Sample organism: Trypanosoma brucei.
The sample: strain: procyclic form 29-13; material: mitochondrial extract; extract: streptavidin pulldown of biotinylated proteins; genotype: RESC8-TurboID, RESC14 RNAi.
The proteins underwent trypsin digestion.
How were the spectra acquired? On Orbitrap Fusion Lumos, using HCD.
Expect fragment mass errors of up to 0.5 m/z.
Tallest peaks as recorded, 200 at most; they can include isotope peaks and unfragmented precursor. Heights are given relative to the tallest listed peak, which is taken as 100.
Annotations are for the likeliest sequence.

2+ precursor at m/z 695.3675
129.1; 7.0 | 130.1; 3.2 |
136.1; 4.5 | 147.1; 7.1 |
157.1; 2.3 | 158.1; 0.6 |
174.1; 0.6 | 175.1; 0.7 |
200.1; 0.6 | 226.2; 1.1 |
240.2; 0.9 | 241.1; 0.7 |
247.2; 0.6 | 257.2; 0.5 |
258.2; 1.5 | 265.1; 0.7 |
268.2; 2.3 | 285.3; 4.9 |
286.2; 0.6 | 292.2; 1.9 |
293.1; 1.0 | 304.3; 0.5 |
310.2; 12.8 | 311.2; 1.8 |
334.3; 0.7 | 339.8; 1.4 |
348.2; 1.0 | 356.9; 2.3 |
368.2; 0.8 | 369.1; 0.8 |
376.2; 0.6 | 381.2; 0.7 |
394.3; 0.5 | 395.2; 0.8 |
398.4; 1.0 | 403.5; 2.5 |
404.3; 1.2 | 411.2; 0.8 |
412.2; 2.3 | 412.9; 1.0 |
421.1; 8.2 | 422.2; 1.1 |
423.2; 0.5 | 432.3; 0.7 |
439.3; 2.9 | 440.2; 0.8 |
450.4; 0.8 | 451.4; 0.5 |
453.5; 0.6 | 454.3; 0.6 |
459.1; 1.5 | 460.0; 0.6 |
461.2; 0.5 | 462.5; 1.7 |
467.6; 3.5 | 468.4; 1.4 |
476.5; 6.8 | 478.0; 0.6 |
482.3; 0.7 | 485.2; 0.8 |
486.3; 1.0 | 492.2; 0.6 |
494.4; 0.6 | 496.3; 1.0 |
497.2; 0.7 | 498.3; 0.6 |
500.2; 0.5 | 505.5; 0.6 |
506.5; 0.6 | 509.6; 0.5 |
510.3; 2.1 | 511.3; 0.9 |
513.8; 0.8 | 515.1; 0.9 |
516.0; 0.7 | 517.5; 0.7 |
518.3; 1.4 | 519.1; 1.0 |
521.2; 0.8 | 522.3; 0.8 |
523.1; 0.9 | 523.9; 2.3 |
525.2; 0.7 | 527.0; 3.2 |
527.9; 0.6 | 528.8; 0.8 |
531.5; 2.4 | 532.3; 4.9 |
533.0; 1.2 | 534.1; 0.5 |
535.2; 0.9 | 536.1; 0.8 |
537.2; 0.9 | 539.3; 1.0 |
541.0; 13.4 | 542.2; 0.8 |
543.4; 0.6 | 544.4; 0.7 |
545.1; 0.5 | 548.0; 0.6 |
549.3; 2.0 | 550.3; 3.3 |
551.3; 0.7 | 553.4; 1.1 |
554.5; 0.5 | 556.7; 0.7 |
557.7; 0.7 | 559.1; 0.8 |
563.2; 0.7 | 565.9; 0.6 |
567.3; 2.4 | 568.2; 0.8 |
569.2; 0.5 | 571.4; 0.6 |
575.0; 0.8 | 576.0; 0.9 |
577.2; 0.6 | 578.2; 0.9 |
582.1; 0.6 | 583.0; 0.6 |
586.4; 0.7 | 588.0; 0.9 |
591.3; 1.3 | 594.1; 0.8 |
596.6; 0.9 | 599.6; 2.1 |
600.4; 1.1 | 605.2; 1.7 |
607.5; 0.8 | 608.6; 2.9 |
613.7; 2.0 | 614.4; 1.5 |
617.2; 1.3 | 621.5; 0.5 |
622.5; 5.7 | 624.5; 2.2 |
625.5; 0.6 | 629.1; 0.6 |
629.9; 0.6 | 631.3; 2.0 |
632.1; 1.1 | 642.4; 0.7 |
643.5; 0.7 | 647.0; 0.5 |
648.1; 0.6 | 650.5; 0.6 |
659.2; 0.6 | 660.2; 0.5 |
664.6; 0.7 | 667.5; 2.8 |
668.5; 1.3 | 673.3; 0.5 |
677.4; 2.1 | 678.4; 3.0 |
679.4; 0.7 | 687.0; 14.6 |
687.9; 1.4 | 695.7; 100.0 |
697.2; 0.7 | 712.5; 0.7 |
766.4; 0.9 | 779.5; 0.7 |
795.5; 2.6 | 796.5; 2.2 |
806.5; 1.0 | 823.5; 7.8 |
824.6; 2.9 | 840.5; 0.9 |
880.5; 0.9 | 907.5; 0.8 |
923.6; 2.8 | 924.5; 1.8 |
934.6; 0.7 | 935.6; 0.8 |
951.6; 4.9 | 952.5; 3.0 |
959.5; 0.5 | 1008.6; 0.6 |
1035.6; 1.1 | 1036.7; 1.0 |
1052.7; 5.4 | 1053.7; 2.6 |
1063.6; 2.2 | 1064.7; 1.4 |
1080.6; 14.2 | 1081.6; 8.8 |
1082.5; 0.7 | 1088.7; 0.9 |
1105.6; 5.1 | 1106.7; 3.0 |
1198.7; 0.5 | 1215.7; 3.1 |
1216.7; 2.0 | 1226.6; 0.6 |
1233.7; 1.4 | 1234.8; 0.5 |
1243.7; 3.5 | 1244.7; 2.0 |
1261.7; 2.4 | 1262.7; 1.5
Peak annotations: y1 +K (147.1), y2 +Y (310.2), y4 +QE (567.3), y6 +AQ (766.4), y7 +N (880.5), y8 +A (951.6), y9 +G (1008.6), y10 +P (1105.6), y11 +K (1233.7), b2 +RK (285.3), b5 +PGA (510.3), b6 +N (624.5), b8 +AQ (823.5), b10 +QE (1080.6), b10²⁺ (541.0), b11 +Y (1243.7), b11²⁺ (622.5), y2-H2O (292.2), y4-H2O (549.3), b2-NH3 (268.2), b8-NH3 (806.5), b10-NH3 (1063.6), b11-NH3 (1226.6), a7 (667.5), a9 (923.6), immonium Y (136.1), b5 M+1 (511.3), y4 M+1 (568.2), b6 M+1 (625.5), b8 M+1 (824.6), y8 M+1 (952.5), b10-NH3 M+1 (1064.7), b10 M+1 (1081.6), y10 M+1 (1106.7), y11 M+1 (1234.8), b11 M+1 (1244.7)
Candidates:
#1 RKPGANAQQEYK: very high, 99%
Calculated mass: 1388.7161 Da
Precursor mass error: +3.2 ppm
Bonds covered: 9 of 11
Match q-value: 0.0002
From protein: Kinesin-like protein, putative (Tb11.01.2530, Q383K3)
Observed mass: 1388.720 Da
Residues the ladder does not order: A7-Q8, Q9-E10